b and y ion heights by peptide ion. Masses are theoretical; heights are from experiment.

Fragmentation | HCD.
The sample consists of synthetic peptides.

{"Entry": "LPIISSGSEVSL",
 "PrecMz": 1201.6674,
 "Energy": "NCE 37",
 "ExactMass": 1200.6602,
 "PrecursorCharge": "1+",
 "peakList": [[132.102,6,"y1"],[211.144,999,"b2"],[219.134,31,"y2"],[324.228,739,"b3"],[437.312,171,"b4"],[524.344,60,"b5"],[591.298,6,"y6"],[611.376,11,"b6"],[668.398,16,"b7"],[755.430,15,"b8"],[884.472,29,"b9"]]}

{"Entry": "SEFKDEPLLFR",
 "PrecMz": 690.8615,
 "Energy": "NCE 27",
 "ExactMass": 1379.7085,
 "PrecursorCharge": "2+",
 "peakList": [[175.119,120,"y1"],[217.082,394,"b2"],[322.187,97,"y2"],[364.150,105,"b3"],[435.271,59,"y3"],[492.245,39,"b4"],[509.290,389,"y8²⁺"],[530.271,4,"b9²⁺"],[548.355,21,"y4"],[582.824,999,"y9²⁺"],[607.272,153,"b5"],[645.408,579,"y5"],[647.346,51,"y10²⁺"],[736.315,146,"b6"],[774.451,331,"y6"],[833.368,5,"b7"],[889.478,798,"y7"],[946.452,19,"b8"],[1017.573,210,"y8"],[1059.536,32,"b9"],[1164.641,117,"y9"],[1206.604,17,"b10"]]}

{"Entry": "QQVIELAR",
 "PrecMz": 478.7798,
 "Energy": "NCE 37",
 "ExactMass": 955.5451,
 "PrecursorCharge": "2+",
 "peakList": [[175.119,553,"y1"],[246.156,183,"y2"],[257.124,113,"b2"],[301.187,16,"y5²⁺"],[359.240,565,"y3"],[488.283,947,"y4"],[601.367,999,"y5"],[700.435,799,"y6"],[711.404,8,"b6"],[782.441,2,"b7"],[828.494,66,"y7"]]}

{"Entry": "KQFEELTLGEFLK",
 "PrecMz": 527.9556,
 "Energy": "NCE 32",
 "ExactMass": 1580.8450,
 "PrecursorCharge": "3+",
 "peakList": [[147.113,299,"y1"],[257.161,45,"b2"],[260.197,250,"y2"],[331.661,22,"b5²⁺"],[353.710,63,"y6²⁺"],[404.229,43,"b3"],[404.234,43,"y7²⁺"],[407.265,191,"y3"],[438.727,111,"b7²⁺"],[533.272,77,"b4"],[536.308,68,"y4"],[593.329,999,"y5"],[662.314,508,"b5"],[706.413,459,"y6"],[775.398,314,"b6"],[807.461,306,"y7"],[876.446,211,"b7"]]}

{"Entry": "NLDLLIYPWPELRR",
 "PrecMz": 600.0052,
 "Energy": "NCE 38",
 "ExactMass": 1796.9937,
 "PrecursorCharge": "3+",
 "peakList": [[175.119,497,"y1"],[222.656,18,"y3²⁺"],[228.134,808,"b2"],[331.220,27,"y2"],[335.703,208,"y5²⁺"],[343.161,466,"b3"],[428.743,109,"y6²⁺"],[444.304,174,"y3"],[456.245,82,"b4"],[477.269,999,"y7²⁺"],[558.801,772,"y8²⁺"],[569.329,22,"b5"],[573.347,29,"y4"],[615.343,390,"y9²⁺"],[670.399,463,"y5"],[671.885,451,"y10²⁺"],[728.427,461,"y11²⁺"],[785.941,440,"y12²⁺"],[842.483,21,"y13²⁺"],[856.479,82,"y6"],[953.532,539,"y7"],[1116.595,156,"y8"],[1229.679,52,"y9"]]}